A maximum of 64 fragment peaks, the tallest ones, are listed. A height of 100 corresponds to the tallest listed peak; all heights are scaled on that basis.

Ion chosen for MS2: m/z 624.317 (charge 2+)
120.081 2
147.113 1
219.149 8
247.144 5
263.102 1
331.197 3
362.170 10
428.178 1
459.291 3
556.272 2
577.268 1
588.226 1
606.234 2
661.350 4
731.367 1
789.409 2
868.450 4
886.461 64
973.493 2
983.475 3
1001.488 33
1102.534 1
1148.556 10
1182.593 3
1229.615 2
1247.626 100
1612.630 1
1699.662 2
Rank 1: VFDPQSDKPSK (near certain, 99%)
Mods: none
Calculated monoisotopic mass: 1246.6194 Da
Backbone bonds with an ion: 8 of 10
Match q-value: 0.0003
Ions assigned: {"y1 +K": 147.11, "y3 +PS": 331.20, "y4 +K": 459.29, "y6 +SD": 661.35, "y7 +Q": 789.41, "y8 +P": 886.46, "y9 +D": 1001.49, "y10 +F": 1148.56, "b2 +VF": 247.14, "b3 +D": 362.17, "y8-H2O": 868.45, "y9-H2O": 983.48, "a2": 219.15, "precursor": 1247.63, "internal FD": 263.10, "internal DPQS": 428.18, "internal PQSDK": 556.27, "F immonium": 120.08}

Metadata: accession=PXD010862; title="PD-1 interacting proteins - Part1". Source species: Mus musculus. Enzyme used for proteolysis: trypsin. The experiment used Orbitrap Fusion Lumos as its mass spectrometer. Fragment m/z values are singly charged equivalents where a charge could be assigned, and as recorded otherwise.